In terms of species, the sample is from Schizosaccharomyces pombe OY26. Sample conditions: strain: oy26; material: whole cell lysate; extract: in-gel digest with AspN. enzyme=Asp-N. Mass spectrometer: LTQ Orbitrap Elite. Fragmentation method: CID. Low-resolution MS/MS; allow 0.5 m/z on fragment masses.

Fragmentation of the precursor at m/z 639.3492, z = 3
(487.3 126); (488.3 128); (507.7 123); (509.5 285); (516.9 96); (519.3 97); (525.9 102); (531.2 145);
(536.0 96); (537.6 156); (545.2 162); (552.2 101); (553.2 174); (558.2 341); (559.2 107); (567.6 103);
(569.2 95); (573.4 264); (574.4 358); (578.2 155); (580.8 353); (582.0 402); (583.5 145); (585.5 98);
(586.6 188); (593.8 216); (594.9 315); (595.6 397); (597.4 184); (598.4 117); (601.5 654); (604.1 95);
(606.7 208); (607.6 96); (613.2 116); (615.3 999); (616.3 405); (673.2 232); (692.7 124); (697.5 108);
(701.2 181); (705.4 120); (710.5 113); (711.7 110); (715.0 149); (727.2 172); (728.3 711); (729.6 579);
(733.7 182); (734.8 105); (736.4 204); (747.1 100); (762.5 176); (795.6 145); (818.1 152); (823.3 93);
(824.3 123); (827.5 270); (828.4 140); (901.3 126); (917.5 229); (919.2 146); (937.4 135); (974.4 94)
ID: DGVNSKKNVFVIGATNRP (0.99)
Modified residues: none
Elemental formula: C83H138N26O26
Explained intensity: 34%
Bonds covered: 9 of 17
From protein: Cell division cycle protein 48 (cdc48, Q9P3A7)
Protein positions: 628-645
Observed mass: 1915.026 Da
Peak assignments: y4 (487.3); y5 (558.2); y6 (615.3); y7 (728.3); y8 (827.5); y9 (974.4); y10^2+ (537.6); y16^3+ (582.0); b7 (729.6); y17^2+ or b17^2+ (901.3); y5 isotope (559.2); y6 isotope (616.3); y8 isotope (828.4)